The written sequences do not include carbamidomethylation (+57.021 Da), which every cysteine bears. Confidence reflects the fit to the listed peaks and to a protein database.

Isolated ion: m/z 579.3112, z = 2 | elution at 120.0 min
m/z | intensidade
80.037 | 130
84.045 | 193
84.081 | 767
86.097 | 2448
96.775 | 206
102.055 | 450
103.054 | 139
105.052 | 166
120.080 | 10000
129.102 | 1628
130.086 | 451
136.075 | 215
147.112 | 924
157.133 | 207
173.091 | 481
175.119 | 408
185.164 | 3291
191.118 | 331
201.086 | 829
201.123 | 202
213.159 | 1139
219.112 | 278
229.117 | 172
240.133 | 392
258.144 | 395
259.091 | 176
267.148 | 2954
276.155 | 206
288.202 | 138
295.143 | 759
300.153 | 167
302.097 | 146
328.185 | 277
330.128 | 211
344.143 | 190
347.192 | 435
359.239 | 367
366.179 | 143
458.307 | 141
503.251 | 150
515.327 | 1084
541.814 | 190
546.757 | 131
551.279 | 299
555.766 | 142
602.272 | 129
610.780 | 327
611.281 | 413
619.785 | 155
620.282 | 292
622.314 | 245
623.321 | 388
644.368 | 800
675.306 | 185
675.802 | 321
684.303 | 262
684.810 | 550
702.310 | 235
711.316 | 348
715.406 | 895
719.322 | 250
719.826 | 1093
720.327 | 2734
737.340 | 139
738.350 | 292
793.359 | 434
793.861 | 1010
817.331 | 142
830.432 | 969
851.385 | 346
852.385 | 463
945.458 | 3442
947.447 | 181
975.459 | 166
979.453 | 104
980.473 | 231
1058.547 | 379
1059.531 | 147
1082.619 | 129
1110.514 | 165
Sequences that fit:
1) VLDDAEGVALR (prob. 0.99)
Error: -0.8 ppm; Intensity explained: 32%; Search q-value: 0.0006; Neutral mass: 1156.608 Da; Cleavage: one end was not made by the enzyme; Stretches of unproven order: none
Fragment annotation: y1 (175.12) | y2 (288.20) | y3 (359.24) | y4 (458.31) | y5 (515.33) | y6 (644.37) | y7 (715.41) | y8 (830.43) | y9 (945.46) | y10 (1058.55) | b2 (213.16) | b3 (328.19) | a2 (185.16) | DDA internal (302.10) | LDD internal (344.14) | imm(E-H2O) (84.05) | imm(L/I) (86.10) | imm(E) (102.06)

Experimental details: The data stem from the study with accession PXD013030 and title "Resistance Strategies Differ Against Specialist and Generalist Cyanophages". Sample details: organism: Synechococcus; treatment: cyanophage infection. Protein cleavage by trypsin. Instrument and fragmentation method: Q Exactive, HCD.